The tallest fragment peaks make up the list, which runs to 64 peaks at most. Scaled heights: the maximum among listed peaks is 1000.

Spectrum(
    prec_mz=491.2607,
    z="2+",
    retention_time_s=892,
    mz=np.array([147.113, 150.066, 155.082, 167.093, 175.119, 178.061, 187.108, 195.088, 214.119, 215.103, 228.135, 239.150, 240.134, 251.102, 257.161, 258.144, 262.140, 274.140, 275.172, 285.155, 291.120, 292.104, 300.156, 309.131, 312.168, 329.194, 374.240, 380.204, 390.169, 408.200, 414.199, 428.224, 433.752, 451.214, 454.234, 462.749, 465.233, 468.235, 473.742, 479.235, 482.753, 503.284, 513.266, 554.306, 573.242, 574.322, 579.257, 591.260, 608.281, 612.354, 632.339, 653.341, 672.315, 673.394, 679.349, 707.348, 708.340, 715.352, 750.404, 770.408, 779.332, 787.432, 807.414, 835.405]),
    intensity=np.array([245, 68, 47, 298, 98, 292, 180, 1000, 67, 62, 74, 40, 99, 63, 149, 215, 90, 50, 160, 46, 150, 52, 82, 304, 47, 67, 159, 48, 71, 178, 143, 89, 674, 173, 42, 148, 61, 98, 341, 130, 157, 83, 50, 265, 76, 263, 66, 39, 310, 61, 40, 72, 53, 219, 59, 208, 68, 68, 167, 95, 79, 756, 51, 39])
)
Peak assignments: y1 (147.113) | a2 (167.093) | b2 (195.088) | internal NV (214.119) | internal VQ (228.135) | y2-H2O (257.161) | y2-NH3 (258.144) | y2 (275.172) | internal NVA (285.155) | b3-H2O (291.120) | b3-NH3 (292.104) | internal VAE (300.156) | b3 (309.131) | y3 (374.240) | a4 (380.204) | b4 (408.200) | internal NVAE (414.199) | y8-NH3 2+ (454.234) | y8 2+ (462.749) | b5 (479.235) | y4 (503.284) | y5 (574.322) | b6 (608.281) | y6 (673.394) | a7 (679.349) | b7 (707.348) | y7-NH3 (770.408) | y7 (787.432) | a8 (807.414) | b8 (835.405)
Best match: GHNVAEVQK
Reliability: 99%
Lower-ranked matches: n/a
Modified residues: none | Chemical formula: C41H68N14O14 | Theoretical neutral mass: 980.5039 Da | Mass error: +3.0 ppm | Observed mass: 980.507 Da | Order taken from the database: none

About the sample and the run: The specimen is from Homo sapiens. Recorded for this sample: strain: HEK293T; material: virus-like particles; genotype: GAG-FADD bait. Digestion of the proteins employed trypsin. How were the ions fragmented? By HCD.